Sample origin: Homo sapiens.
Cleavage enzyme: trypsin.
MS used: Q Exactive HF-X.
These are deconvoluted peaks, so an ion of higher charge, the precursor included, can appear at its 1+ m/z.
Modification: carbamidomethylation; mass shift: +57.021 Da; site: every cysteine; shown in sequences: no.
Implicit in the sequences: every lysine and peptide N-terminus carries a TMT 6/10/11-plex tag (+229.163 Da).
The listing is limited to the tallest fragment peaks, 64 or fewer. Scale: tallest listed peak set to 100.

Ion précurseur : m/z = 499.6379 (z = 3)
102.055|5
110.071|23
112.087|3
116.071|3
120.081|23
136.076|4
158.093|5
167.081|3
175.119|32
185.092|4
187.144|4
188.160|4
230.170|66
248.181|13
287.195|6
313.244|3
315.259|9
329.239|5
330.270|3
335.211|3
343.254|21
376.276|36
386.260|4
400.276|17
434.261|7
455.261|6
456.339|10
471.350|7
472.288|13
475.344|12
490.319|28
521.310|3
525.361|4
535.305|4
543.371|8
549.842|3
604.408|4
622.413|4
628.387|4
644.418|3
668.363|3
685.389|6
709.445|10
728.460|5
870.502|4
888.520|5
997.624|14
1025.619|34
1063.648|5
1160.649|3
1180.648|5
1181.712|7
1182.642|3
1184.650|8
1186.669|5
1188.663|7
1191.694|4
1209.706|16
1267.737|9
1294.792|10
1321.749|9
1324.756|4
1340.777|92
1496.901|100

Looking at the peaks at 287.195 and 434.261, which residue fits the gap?
A difference of 147.066 is observed; it matches phenylalanine (F), residue mass 147.068.

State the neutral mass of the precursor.
That works out to 1495.892 Da: (m/z − 1.00728) × 3.

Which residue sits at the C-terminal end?
Arginine (R)

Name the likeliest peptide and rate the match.
GFFSKPSLR, 99%

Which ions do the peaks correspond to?
1496.901 → precursor
230.170 → intact tag
1025.619 → b5
175.119 → y1
120.081 → imm. F
1209.706 → b7
997.624 → a5
472.288 → y4
1181.712 → a7
434.261 → b2
455.261 → y4-NH3
287.195 → b1
1063.648 → y7
158.093 → y1-NH3
1191.694 → b7-H2O
112.087 → imm. R-NH3
668.363 → b4

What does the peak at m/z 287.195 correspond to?
The peak at m/z 287.195 is assigned to b1, which represents the first residue (G), charge 1+.

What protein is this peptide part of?
Vacuolar protein sorting-associated protein 52 homolog (VPS52, Q8N1B4), residues 331 to 339.

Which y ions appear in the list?
y1, y4 and y7.